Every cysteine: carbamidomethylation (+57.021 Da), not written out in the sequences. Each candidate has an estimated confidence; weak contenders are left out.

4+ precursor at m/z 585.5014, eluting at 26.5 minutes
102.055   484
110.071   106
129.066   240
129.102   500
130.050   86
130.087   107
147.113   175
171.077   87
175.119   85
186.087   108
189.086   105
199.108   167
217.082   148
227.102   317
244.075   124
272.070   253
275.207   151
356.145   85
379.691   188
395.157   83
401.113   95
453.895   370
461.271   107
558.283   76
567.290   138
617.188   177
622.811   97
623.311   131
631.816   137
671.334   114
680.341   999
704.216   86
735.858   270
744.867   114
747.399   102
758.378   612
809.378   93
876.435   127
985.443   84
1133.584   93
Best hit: ECEDTSEEPEEKEGTQGEKK
Estimated confidence: 0.99
Also possible: none
Bond coverage: 10 of 19; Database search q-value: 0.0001; Residues the ladder does not order: E1-S6, E11-K12, G14-Q16, G17-E18
Annotated peaks: 102.055 -> a1+; 129.102 -> y1-H2O+; 130.087 -> y1-NH3+; 147.113 -> y1+; 171.077 -> TS-H2O internal; 186.087 -> QG internal; 189.086 -> TS internal; 199.108 -> EP-CO internal; 217.082 -> DT internal; 227.102 -> EP internal; 272.070 -> b2-H2O+; 275.207 -> y2+; 356.145 -> EEP internal; 401.113 -> b3-H2O+; 453.895 -> y12+++; 461.271 -> y4+; 558.283 -> y10-H2O++; 567.290 -> y10++; 617.188 -> b5-H2O+; 622.811 -> y11-H2O++; 623.311 -> y11-NH3++; 631.816 -> y11++; 671.334 -> y12-H2O++; 680.341 -> y12++; 704.216 -> b6-H2O+; 735.858 -> y13-H2O++; 744.867 -> y13++; 747.399 -> y7+; 809.378 -> y14++; 876.435 -> y8+; 1133.584 -> y10+

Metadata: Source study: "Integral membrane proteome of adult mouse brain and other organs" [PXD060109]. Organism of origin: Mus musculus. Sample details: genotype: wild type; material: intestine; extract: integral membrane fraction (carbonate-extracted); time: adult. Enzymatic digestion was performed using trypsin.